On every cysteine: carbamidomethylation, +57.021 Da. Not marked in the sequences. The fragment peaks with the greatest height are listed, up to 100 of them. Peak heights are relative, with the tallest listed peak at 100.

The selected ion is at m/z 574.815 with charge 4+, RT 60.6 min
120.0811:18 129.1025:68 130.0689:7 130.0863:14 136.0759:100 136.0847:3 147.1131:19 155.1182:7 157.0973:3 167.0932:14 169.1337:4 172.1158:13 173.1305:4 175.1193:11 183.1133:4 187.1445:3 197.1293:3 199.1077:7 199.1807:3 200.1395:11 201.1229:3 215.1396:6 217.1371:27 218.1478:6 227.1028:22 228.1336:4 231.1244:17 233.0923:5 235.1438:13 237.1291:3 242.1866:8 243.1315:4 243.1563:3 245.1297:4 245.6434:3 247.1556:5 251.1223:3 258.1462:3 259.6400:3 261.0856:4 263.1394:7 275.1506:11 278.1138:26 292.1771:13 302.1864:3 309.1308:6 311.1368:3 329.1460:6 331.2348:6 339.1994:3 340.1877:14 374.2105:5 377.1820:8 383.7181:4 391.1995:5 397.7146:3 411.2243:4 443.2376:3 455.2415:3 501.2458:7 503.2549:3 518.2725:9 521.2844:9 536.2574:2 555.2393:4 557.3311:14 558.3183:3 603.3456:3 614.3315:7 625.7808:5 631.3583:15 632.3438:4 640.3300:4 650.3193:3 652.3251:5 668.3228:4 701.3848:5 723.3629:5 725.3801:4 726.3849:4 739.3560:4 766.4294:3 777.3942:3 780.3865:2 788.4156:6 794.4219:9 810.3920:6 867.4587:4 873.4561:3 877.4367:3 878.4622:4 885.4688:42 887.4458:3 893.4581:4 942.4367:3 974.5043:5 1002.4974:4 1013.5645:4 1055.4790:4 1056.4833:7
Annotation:
m/z 136.0759: Imm-Y
m/z 129.1025: y1-H2O
m/z 885.4688: y9
m/z 147.1131: y1
m/z 631.3583: b5
m/z 340.1877: internal PEI
m/z 557.3311: y5
m/z 130.0863: y1-NH3
m/z 292.1771: b2
m/z 200.1395: y2-H2O
m/z 275.1506: b2-NH3
m/z 518.2725: b4
m/z 794.4219: b6
m/z 377.1820: internal VYN
m/z 155.1182: b1
m/z 614.3315: b5-NH3
m/z 501.2458: b4-NH3
m/z 788.4156: y8
m/z 329.1460: internal PSGS
m/z 218.1478: y2
m/z 331.2348: y3
m/z 974.5043: b17-H2O++
m/z 391.1995: internal YNL
m/z 701.3848: y7
m/z 1013.5645: y10
m/z 867.4587: y9-H2O
m/z 555.2393: internal PSGSPE
m/z 411.2243: internal PELA
m/z 503.2549: internal PEIY
m/z 777.3942: b6-NH3
m/z 201.1229: y2-NH3
m/z 766.4294: a6
m/z 397.7146: b6++
m/z 259.6400: b4++
m/z 443.2376: y9++
Best hit: (+26)-KHPEIYVYNLKPSGSPELAK - 85%
Modified residues: an acetaldehyde adduct on the N-terminus | Calculated monoisotopic mass: 2295.2263 Da | Share of listed intensity explained: 53% | Bonds covered: 13 of 19 | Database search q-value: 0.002 | Source protein: Long-chain-fatty-acid--CoA ligase, putative (TDE_0942, Q73P57) | Location: 158-177 | Taxon: Treponema denticola

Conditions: Sampled organism(s): Treponema denticola ATCC 35405. Conditions of this sample: strain: ATCC 35405. The digesting enzyme was trypsin. Setup: Q Exactive, HCD.